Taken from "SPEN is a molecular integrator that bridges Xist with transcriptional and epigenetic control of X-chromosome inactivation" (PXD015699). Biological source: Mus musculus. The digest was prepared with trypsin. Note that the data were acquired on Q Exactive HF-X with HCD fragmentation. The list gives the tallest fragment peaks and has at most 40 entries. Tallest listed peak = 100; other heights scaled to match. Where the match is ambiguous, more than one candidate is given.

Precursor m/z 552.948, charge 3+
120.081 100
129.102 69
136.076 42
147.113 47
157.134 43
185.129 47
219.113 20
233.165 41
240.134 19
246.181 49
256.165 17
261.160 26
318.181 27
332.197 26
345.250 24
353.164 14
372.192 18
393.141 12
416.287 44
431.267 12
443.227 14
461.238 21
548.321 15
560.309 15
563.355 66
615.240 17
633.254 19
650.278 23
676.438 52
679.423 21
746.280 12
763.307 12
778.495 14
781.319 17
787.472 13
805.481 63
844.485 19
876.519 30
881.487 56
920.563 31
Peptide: EKYDNMAELFAVVK
Reliability: 0.99
Modified residues: none
Intensity explained: 71%
Backbone bonds with an ion: 9 of 13
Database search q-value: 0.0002
Protein match: Vacuolar protein sorting-associated protein 28 homolog (Vps28, Q9D1C8)
Location: 34-47
Neutral mass: 1655.822 Da
Stretches of unproven order: E1-N5
Annotated peaks: 120.081: imm F, 129.102: y(1)-H2O, 563.355: y(5), 805.481: y(7), 676.438: y(6), 246.181: y(2), 147.113: y(1), 416.287: y(4), 136.076: imm Y, 233.165: internal-LF-CO, 876.519: y(8), 318.181: internal-FAV, 332.197: internal-LFA, 261.160: internal-LF, 345.250: y(3), 650.278: b(5), 461.238: internal-AELF, 219.113: internal-FA, 240.134: b(2)-H2O, 633.254: b(5)-NH3, 781.319: b(6), 787.472: y(7)-H2O, 763.307: b(6)-H2O, 393.141: internal-YDN, 431.267: internal-LFAV